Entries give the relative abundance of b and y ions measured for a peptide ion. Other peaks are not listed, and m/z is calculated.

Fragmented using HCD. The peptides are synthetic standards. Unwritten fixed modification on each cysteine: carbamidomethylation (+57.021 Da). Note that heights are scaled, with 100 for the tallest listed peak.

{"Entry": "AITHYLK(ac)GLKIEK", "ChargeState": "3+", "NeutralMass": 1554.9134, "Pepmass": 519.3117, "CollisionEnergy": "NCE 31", "moz": [147.113, 185.128, 276.155, 286.176, 344.224, 389.239, 423.235, 429.276, 485.818, 517.334, 567.350, 586.298, 630.419, 635.880, 640.890, 686.403, 687.440, 699.382, 705.411, 742.945, 857.545, 869.488, 926.509, 970.630, 1039.594, 1133.693], "abundance": [13.0, 17.0, 7.0, 2.0, 2.0, 8.0, 3.0, 7.0, 5.0, 8.0, 25.0, 8.0, 3.0, 44.0, 6.0, 100.0, 24.0, 7.0, 8.0, 9.0, 12.0, 3.0, 6.0, 10.0, 6.0, 17.0], "annotation": ["y1", "b2", "y2", "b3", "y6^2", "y3", "b4", "y7^2", "y8^2", "y4", "y9^2", "b5", "y5", "y10^2", "b11^2", "y11^2", "y6", "b6", "b12^2", "y12^2", "y7", "b7", "b8", "y8", "b9", "y9"]}

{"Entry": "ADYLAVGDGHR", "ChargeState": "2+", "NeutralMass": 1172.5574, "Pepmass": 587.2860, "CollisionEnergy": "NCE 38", "moz": [175.119, 187.071, 312.178, 320.662, 350.135, 356.180, 369.199, 463.219, 484.226, 534.256, 541.248, 640.316, 711.353, 824.437, 987.501], "abundance": [37.0, 12.0, 5.0, 3.0, 52.0, 1.0, 100.0, 11.0, 7.0, 4.0, 60.0, 56.0, 94.0, 23.0, 4.0], "annotation": ["y1", "b2", "y2", "y6^2", "b3", "y7^2", "y3", "b4", "y4", "b5", "y5", "y6", "y7", "y8", "y9"]}

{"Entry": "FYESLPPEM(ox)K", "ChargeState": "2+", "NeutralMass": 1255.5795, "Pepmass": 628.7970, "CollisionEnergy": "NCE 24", "moz": [147.113, 294.148, 309.152, 311.139, 440.182, 520.244, 527.214, 555.263, 617.296, 640.298, 730.380, 817.412, 946.455, 1109.518], "abundance": [2.0, 2.0, 1.0, 21.0, 9.0, 5.0, 6.0, 2.0, 100.0, 8.0, 7.0, 17.0, 29.0, 2.0], "annotation": ["y1", "y2", "y5^2", "b2", "b3", "y4", "b4", "y9^2", "y5", "b5", "y6", "y7", "y8", "y9"]}

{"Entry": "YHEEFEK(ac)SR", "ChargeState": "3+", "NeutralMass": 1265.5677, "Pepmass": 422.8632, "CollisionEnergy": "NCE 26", "moz": [175.119, 216.632, 262.151, 280.111, 301.130, 354.687, 430.172, 432.257, 559.215, 561.299, 706.283, 708.367, 835.326], "abundance": [11.0, 11.0, 61.0, 3.0, 34.0, 3.0, 23.0, 100.0, 62.0, 47.0, 28.0, 3.0, 9.0], "annotation": ["y1", "y3^2", "y2", "b4^2", "b2", "y5^2", "b3", "y3", "b4", "y4", "b5", "y5", "b6"]}

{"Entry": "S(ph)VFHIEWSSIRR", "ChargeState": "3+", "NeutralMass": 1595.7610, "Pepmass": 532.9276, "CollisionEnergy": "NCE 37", "moz": [175.119, 402.727, 467.249, 523.791, 531.336, 592.320, 618.368, 665.854, 804.448], "abundance": [54.0, 40.0, 60.0, 100.0, 5.0, 69.0, 12.0, 43.0, 5.0], "annotation": ["y1", "y6^2", "y7^2", "y8^2", "y4", "y9^2", "y5", "y10^2", "y6"]}

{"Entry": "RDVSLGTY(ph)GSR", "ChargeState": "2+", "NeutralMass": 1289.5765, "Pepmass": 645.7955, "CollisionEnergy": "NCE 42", "moz": [175.119, 262.151, 272.135, 319.172, 371.204, 458.236, 571.320, 628.341, 663.250, 720.271, 729.389, 833.355, 920.387, 1019.456, 1134.483], "abundance": [100.0, 8.0, 74.0, 10.0, 23.0, 20.0, 21.0, 11.0, 7.0, 40.0, 22.0, 17.0, 34.0, 20.0, 17.0], "annotation": ["y1", "y2", "b2", "y3", "b3", "b4", "b5", "b6", "y5", "y6", "b7", "y7", "y8", "y9", "y10"]}

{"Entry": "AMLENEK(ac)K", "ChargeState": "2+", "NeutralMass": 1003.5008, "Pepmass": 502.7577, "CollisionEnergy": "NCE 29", "moz": [147.113, 203.085, 316.169, 317.218, 401.719, 446.261, 467.239, 560.304, 689.346, 802.430, 933.471], "abundance": [4.0, 43.0, 5.0, 18.0, 16.0, 5.0, 6.0, 33.0, 52.0, 100.0, 5.0], "annotation": ["y1", "b2", "b3", "y2", "y6^2", "y3", "y7^2", "y4", "y5", "y6", "y7"]}

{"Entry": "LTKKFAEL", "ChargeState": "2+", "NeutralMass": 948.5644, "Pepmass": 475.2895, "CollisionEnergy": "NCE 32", "moz": [132.102, 215.139, 261.145, 332.182, 343.234, 345.221, 368.224, 409.742, 418.747, 471.329, 479.250, 607.345, 618.397, 689.434, 735.440, 818.477, 836.488], "abundance": [60.0, 34.0, 8.0, 3.0, 3.0, 4.0, 19.0, 27.0, 100.0, 6.0, 7.0, 55.0, 12.0, 20.0, 98.0, 37.0, 87.0], "annotation": ["y1", "b2", "y2", "y3", "b3", "b6^2", "y6^2", "b7^2", "y7^2", "b4", "y4", "y5", "b5", "b6", "y6", "b7", "y7"]}